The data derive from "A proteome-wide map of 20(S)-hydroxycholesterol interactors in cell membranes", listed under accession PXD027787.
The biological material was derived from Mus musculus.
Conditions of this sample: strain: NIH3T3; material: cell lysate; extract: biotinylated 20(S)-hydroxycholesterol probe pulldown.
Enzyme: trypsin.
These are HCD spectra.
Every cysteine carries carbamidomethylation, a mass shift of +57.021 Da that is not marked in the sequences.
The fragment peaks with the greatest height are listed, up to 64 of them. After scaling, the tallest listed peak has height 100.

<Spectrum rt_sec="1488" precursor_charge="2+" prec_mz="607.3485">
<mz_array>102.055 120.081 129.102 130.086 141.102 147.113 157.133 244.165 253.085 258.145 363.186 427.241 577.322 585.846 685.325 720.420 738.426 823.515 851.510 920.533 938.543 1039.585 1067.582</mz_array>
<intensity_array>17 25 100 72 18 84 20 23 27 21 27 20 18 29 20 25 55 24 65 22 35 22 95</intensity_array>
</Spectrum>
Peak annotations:
imm. E: 102.055
a1: 129.102
y1-NH3: 130.086
y1: 147.113
y2-H2O: 258.145
y3: 363.186
b3: 427.241
y5: 577.322
b6-H2O: 720.420
b6: 738.426
a7: 823.515
b7: 851.510
b8-H2O: 920.533
b8: 938.543
y9-H2O: 1039.585
b9: 1067.582
ID: (+43.01)-LNRPLTLSEK [good]
Mods: carbamylation on the N-terminus | Molecular formula: C52H92N16O17 | Calculated monoisotopic mass: 1212.6826 Da | Precursor mass error: -0.2 ppm | Matched intensity: 81% | Cleavages seen: 6 of 9 | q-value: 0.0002 | Organism: Mus musculus | Measured neutral mass: 1212.682 Da | Order not fixed by the main ion series: L1-R3, P4-L5